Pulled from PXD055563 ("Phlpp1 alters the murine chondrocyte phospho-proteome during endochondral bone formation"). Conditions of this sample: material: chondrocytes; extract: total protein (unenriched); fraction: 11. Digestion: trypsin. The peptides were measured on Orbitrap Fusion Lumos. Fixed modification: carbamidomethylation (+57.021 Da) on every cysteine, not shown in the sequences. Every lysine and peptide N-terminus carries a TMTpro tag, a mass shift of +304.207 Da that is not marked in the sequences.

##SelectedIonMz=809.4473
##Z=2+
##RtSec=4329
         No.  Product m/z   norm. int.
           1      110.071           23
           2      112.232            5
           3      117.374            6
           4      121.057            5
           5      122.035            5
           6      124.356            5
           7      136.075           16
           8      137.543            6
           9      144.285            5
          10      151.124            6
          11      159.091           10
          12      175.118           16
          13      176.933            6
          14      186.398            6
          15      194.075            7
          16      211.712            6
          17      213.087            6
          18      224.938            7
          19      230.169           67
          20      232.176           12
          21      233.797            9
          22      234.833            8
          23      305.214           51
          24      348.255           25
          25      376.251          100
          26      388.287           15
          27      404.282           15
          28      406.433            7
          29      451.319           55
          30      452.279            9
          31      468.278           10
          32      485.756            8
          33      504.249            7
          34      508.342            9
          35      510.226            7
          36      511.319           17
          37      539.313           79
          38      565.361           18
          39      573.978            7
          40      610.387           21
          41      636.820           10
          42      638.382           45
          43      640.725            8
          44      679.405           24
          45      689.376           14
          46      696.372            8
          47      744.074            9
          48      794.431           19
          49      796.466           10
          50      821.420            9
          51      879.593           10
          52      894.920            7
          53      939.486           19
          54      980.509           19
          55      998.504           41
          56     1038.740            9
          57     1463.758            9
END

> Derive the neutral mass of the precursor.
A neutral mass of 1616.880 Da follows from (m/z − 1.00728) × 2.

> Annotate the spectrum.
y1: 451.32
y2: 565.36
y3: 679.41
y4: 794.43
y5: 980.51
b1: 376.25
b2: 539.31
b3: 638.38
b5: 939.49
a1: 348.26
a2: 511.32
a3: 610.39
Imm-Y: 136.08
Imm-W: 159.09
intact tag: 305.21

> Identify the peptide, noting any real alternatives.
AYVWDNNK
Posterior probability: 0.99